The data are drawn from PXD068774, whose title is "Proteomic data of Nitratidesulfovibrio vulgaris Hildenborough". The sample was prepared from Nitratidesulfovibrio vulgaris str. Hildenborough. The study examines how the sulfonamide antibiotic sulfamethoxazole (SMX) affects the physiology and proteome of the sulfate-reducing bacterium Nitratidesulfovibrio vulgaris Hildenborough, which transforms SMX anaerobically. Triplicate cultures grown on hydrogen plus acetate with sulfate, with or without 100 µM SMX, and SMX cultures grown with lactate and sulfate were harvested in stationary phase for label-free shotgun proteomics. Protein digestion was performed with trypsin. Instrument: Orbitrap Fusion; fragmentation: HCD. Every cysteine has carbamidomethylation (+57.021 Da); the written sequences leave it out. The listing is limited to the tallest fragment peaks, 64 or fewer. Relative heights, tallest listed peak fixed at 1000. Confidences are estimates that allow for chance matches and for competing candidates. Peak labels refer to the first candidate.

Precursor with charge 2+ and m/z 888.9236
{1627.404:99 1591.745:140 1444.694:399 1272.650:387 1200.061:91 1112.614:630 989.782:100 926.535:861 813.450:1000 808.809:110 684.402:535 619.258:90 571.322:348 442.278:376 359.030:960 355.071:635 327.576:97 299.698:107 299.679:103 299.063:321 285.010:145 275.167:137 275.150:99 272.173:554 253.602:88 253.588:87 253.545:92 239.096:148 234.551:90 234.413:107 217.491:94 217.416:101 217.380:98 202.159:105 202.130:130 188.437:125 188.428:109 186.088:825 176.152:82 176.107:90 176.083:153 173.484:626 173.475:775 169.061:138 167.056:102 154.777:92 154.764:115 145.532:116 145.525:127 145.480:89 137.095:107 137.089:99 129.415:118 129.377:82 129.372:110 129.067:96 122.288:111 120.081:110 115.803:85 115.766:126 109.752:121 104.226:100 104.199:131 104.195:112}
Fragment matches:
  272.173 y2+ +PR
  442.278 y4+ +GL
  571.322 y5+ +E
  684.402 y6+ +I
  813.450 y7+ +E
  926.535 y8+ +I
  1112.614 y9+ +W
  1272.650 y10+ +C
  1444.694 y12+ +GD
  186.088 b2+ +GQ
  169.061 b2-NH3+
  120.081 imm. F
First choice: GQFGDCWIEIEGLPR (secure)
Intensity explained: 42%; Backbone bonds with an ion: 10 of 14; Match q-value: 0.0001; Protein match: Elongation factor G (DVU_0881, Q72DP8); Organism: Nitratidesulfovibrio vulgaris; Precursor neutral mass: 1775.833 Da; Stretches of unproven order: G1-Q2, G4-D5, G12-L13, P14-R15